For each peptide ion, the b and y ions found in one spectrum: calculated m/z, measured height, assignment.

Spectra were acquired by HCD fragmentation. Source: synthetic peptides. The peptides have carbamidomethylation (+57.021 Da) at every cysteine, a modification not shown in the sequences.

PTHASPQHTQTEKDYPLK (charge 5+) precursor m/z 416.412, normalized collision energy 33
147.113 : 83 y1+
168.587 : 15 b3++
179.128 : 13 y3++
199.108 : 12 b2+
204.106 : 17 b4++
247.622 : 50 b5++
260.197 : 39 y2+
336.167 : 51 b3+
357.250 : 100 y3+
360.177 : 4 b7++
407.204 : 25 b4+
428.707 : 8 b8++
479.230 : 13 b9++
494.236 : 22 b5+
497.266 : 6 y8++
520.313 : 33 y4+
528.939 : 12 y13+++
574.601 : 8 b15+++
635.340 : 17 y5+
658.305 : 9 b12++
680.349 : 11 y11++
719.347 : 15 b7+
993.525 : 8 y8+

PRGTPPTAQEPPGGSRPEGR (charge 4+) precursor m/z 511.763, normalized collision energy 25
232.140 : 4 y2+
255.145 : 5 b5++
303.672 : 5 b6++
337.177 : 13 y10+++
354.195 : 8 b7++
389.714 : 8 b8++
412.230 : 5 b4+
422.878 : 5 y12+++
453.743 : 13 b9++
456.736 : 15 y9++
505.262 : 100 y10++
518.265 : 20 b10++
569.784 : 28 y11++
633.813 : 30 y12++
669.331 : 12 y13++
707.383 : 7 b7+
719.855 : 4 y14++
778.421 : 10 b8+
1035.522 : 4 b10+

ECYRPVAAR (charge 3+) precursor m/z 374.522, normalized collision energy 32
159.100 : 1 y3++
175.119 : 36 y1+
246.156 : 10 y2+
257.161 : 14 y5++
290.081 : 1 b2+
317.193 : 49 y3+
335.211 : 54 y6++
416.262 : 19 y4+
416.743 : 100 y7++
496.758 : 24 y8++
513.314 : 65 y5+
609.245 : 1 b4+

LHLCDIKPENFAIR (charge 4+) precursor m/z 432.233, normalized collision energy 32
175.119 : 63 y1+
251.150 : 58 b2+
288.203 : 100 y2+
320.150 : 5 b5++
359.240 : 70 y3+
364.234 : 21 b3+
506.309 : 15 y4+
524.265 : 8 b4+
553.787 : 5 b9++
639.292 : 36 b5+
752.376 : 18 b6+
846.447 : 6 y7+

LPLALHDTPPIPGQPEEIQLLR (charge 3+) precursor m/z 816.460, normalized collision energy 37
175.119 : 18 y1+
211.144 : 13 b2+
288.203 : 7 y2+
324.228 : 3 b3+
380.721 : 2 b7++
395.265 : 17 b4+
401.287 : 9 y3+
431.245 : 7 b8++
479.771 : 10 b9++
499.287 : 15 y8++
508.349 : 7 b5+
528.298 : 3 b10++
529.346 : 15 y4+
563.317 : 1 y9++
640.354 : 5 y11++
642.430 : 19 y5+
645.408 : 9 b6+
760.435 : 18 b7+
771.472 : 20 y6+
793.949 : 1 y14++
844.473 : 5 y15++
861.483 : 29 b8+
900.515 : 13 y7+
958.536 : 3 b9+
997.568 : 100 y8+
1055.588 : 4 b10+
1125.626 : 3 y9+
1168.672 : 11 b11+
1182.648 : 13 y10+
1279.700 : 35 y11+
1322.747 : 1 b13+
1392.785 : 1 y12+
1450.805 : 1 b14+
1489.837 : 1 y13+

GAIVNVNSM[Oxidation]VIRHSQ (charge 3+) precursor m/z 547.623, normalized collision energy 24
129.066 : 4 b2+
147.076 : 8 y1+
234.108 : 1 y2+
242.150 : 25 b3+
341.218 : 6 b4+
371.167 : 2 y3+
455.261 : 1 b5+
487.248 : 2 y8++
527.268 : 3 y4+
544.269 : 15 y9++
554.330 : 1 b6+
593.803 : 16 y10++
640.353 : 1 y5+
650.825 : 91 y11++
668.373 : 7 b7+
700.359 : 100 y12++
739.421 : 1 y6+
747.896 : 2 b14++
756.901 : 20 y13++
973.488 : 1 y8+
1087.531 : 1 y9+

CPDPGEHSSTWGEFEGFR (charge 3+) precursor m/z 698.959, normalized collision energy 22
175.119 : 12 y1+
254.629 : 11 y4++
258.091 : 13 b2+
373.118 : 57 b3+
379.209 : 22 y3+
484.182 : 16 b9++
508.251 : 18 y4+
534.706 : 14 b10++
627.746 : 46 b11++
655.320 : 42 y5+
720.778 : 18 b13++
784.362 : 20 y6+
841.384 : 100 y7+
919.392 : 16 y16++
967.919 : 16 y17++
1027.463 : 34 y8+
1128.511 : 17 y9+
1215.543 : 15 y10+

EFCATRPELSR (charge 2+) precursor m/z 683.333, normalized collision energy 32
175.119 : 62 y1+
262.151 : 10 y2+
277.118 : 14 b2+
375.235 : 47 y3+
379.219 : 4 y6++
429.743 : 3 y7++
437.149 : 12 b3+
465.262 : 15 y8++
504.278 : 3 y4+
545.277 : 14 y9++
601.330 : 88 y5+
618.811 : 100 y10++
765.335 : 25 b6+
862.388 : 3 b7+
991.430 : 33 b8+
1104.514 : 11 b9+
1191.546 : 24 b10+